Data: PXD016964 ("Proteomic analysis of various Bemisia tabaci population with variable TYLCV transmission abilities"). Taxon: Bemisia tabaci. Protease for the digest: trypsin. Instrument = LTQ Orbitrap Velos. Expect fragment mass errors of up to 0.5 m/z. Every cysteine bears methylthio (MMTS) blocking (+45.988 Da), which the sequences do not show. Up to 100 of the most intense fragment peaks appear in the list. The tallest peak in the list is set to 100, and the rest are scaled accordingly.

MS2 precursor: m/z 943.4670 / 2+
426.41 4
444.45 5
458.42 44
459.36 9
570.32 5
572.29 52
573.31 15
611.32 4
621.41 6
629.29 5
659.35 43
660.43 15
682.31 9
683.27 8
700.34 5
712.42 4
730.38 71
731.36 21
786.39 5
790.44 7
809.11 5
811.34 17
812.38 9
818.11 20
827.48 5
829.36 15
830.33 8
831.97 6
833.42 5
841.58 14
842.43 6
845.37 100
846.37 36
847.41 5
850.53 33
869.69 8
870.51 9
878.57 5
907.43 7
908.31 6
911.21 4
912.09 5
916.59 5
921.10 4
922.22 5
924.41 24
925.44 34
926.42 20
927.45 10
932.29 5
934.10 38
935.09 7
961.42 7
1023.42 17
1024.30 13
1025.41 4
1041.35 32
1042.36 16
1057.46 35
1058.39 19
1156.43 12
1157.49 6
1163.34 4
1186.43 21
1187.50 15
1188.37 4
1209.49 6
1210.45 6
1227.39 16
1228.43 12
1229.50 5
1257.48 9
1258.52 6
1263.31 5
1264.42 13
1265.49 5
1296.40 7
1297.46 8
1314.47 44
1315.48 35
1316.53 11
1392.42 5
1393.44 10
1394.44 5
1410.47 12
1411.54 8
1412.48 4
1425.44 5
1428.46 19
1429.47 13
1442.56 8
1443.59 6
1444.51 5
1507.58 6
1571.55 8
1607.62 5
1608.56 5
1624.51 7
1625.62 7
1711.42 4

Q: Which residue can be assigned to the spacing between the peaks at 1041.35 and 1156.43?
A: The observed gap, 115.08, agrees with the residue mass of aspartate (D), 115.03.

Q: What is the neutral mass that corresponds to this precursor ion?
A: The expression (m/z − 1.00728) × 2 evaluates to 1884.919 Da.

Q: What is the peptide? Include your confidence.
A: SVQEQGAEIVDASNPVSR (99%)

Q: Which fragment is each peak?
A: 458.42: y4, 459.36: y4 13C, 572.29: y5 or b5, 611.32: b6-H2O, 659.35: y6, 660.43: y6 13C, 682.31: b7-H2O, 700.34: b7, 730.38: y7, 731.36: y7 13C, 786.39: y15^2+, 811.34: b8-H2O, 829.36: b8, 830.33: b8 13C, 845.37: y8, 846.37: y8 13C, 850.53: y16^2+, 924.41: b9-H2O, 934.10: precursor-H2O^2+, 1023.42: b10-H2O, 1024.30: b10-H2O 13C, 1041.35: b10, 1042.36: b10 13C, 1057.46: y10, 1058.39: y10 13C, 1156.43: b11, 1157.49: b11 13C, 1186.43: y11, 1187.50: y11 13C, 1209.49: b12-H2O, 1227.39: b12, 1228.43: b12 13C, 1257.48: y12, 1258.52: y12 13C, 1314.47: y13 or b13, 1410.47: b14-H2O, 1428.46: b14, 1429.47: b14 13C, 1442.56: y14, 1443.59: y14 13C, 1507.58: b15-H2O, 1571.55: y15, 1607.62: b16-NH3, 1608.56: b16-NH3 13C, 1624.51: b16, 1625.62: b16 13C

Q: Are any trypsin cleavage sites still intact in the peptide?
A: No site was missed.

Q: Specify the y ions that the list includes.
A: y4, y6, y7, y8, y10, y11, y12, y14, y15 and y16.

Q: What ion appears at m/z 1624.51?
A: The peak at m/z 1624.51 belongs to b16, i.e. the first 16 residues (SVQEQGAEIVDASNPV), charge 1+.